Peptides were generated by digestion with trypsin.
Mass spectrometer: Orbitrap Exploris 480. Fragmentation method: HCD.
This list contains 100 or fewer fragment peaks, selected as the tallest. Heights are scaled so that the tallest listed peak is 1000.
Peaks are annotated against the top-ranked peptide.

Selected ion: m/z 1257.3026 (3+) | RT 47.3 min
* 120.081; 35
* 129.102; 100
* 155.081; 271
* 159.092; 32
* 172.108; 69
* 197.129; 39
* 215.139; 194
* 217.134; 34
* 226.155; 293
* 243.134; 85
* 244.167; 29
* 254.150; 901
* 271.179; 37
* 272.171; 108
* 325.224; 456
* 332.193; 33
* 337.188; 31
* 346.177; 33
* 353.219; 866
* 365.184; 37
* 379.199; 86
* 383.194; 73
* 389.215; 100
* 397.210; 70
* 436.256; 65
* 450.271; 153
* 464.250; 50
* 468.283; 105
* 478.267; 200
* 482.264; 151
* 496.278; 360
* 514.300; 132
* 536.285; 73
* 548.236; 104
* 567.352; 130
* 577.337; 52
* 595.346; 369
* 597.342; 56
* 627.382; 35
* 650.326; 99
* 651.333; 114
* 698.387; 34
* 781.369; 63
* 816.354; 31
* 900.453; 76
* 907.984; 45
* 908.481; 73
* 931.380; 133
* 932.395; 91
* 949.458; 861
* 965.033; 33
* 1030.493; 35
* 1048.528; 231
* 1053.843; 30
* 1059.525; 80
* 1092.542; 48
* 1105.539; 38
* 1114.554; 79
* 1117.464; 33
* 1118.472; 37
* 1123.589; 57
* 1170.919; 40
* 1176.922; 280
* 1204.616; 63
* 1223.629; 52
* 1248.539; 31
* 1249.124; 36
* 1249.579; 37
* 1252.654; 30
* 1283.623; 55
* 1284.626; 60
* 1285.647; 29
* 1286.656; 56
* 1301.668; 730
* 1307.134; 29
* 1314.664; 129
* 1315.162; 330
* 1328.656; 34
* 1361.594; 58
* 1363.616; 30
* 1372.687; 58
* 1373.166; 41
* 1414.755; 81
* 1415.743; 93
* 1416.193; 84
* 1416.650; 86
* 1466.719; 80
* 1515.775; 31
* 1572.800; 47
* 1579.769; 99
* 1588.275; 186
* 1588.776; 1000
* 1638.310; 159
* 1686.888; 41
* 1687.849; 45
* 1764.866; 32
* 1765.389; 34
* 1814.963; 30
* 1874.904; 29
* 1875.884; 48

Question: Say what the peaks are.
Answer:
  332.193 y(4)
  389.215 y(5)
  536.285 y(6)
  650.326 y(7)
  781.369 y(8)
  949.458 y(10)
  1048.528 y(11)
  1204.616 y(13)
  1301.668 y(14)
  651.333 y(14)²⁺
  1414.755 y(15)
  1814.963 y(19)
  907.984 y(19)²⁺
  1314.664 y(26)²⁺
  1588.275 y(31)²⁺
  243.134 b(2)
  397.210 b(4)
  496.278 b(5)
  595.346 b(6)
  129.102 y(1)-H2O
  1579.769 y(31)-NH3²⁺
  379.199 b(4)-H2O
  478.267 b(5)-H2O
  577.337 b(6)-H2O
  215.139 a(2)
  468.283 a(5)
  567.352 a(6)
  254.150 PGV internal
  346.177 PFT internal
  353.219 PGVV internal
  450.271 PGVVP internal
  548.236 PFTSD internal
  597.342 PGVVPF internal
  120.081 immonium F
  159.092 immonium W
  908.481 y(19)²⁺ 13C
  1315.162 y(26)²⁺ 13C

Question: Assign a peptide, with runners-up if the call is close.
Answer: ELPGVVPFTSDGPNDWMIKNGTLPGVVPAMNFGGGAK (prob. 99%)

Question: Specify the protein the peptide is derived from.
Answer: Beta-galactosidase (Amuc_1686, B2UM60), residues 209 to 245.